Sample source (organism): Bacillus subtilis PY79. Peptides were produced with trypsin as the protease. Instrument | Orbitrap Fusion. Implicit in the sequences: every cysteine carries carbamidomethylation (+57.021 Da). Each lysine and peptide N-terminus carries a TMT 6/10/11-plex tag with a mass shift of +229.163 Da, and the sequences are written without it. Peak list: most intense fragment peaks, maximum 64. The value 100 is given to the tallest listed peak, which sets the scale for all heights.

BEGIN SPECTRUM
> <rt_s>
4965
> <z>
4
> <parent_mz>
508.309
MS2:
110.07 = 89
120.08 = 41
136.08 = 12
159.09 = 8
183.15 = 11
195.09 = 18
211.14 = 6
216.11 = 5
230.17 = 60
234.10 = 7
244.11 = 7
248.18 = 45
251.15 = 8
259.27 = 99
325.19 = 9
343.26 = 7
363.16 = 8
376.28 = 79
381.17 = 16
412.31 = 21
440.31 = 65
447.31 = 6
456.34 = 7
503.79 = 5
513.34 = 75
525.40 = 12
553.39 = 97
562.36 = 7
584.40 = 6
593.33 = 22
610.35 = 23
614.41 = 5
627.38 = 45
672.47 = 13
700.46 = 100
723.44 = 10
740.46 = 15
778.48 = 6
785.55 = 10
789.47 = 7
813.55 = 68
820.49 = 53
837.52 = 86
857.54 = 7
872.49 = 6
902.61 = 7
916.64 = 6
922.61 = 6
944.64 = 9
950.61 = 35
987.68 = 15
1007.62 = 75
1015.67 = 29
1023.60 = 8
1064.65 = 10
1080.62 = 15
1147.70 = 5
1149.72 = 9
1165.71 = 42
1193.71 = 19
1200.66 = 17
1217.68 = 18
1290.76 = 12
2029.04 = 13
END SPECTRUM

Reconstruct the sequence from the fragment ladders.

Precursor neutral mass is 2029.207 Da (m/z 508.309, charge state 4+).

The y ladder begins at 19.018 (water plus a proton) and is read from the C-terminus:
y1 376.28: +357.26 = K(+229.16)
y2 513.34: +137.06 = H
y3 627.38: +114.04 = N
y4 740.46: +113.08 = L/I
y5 837.52: +97.06 = P
y6 1023.60: +186.08 = W
y7 1080.62: +57.02 = G
y8 1217.68: +137.06 = H
Remainder from the last y ion to MH+: 812.53 = a stretch that the mass alone does not identify

Beginning at a proton (1.007), read the b ions from the N-terminus:
b2 440.31: +439.30 = possibly L/I + P, after taking off the terminal +229.16 (order not shown)
b3 553.39: +113.08 = L/I
b4 700.46: +147.07 = F
b5 813.55: +113.09 = L/I
b6 950.61: +137.06 = H
b7 1007.62: +57.01 = G
b8 1193.71: +186.09 = W
b9 1290.76: +97.05 = P

Together the steps give <439.30>LFLHGWPLNHK, with each open stretch written as its mass. Leu and Ile weigh the same, so both are written L.

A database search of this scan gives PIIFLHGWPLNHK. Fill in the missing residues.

Gap 439.30 -> [TMT6plex]-PI (439.300)
Its calculated mass is 2029.203 Da, and the precursor gives 2029.207.

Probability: 99%
Peak labels: 110.07: imm. H, 120.08: imm. F, 159.09: imm. W, 183.15: internal-PL-CO, 195.09: internal-HG, 211.14: internal-PL, 216.11: internal-GW-CO, 230.17: cleaved tag, 244.11: internal-GW, 251.15: internal-LH, 325.19: internal-PLN, 376.28: y1, 381.17: internal-HGW, 412.31: a2, 440.31: b2, 503.79: y6-NH3²⁺, 513.34: y2, 525.40: a3, 553.39: b3, 610.35: y3-NH3, 627.38: y3, 672.47: a4, 700.46: b4, 723.44: y4-NH3, 740.46: y4, 785.55: a5, 813.55: b5, 820.49: y5-NH3, 837.52: y5, 922.61: a6, 950.61: b6, 1007.62: b7, 1023.60: y6, 1080.62: y7, 1165.71: a8, 1193.71: b8, 1200.66: y8-NH3, 1217.68: y8, 1290.76: b9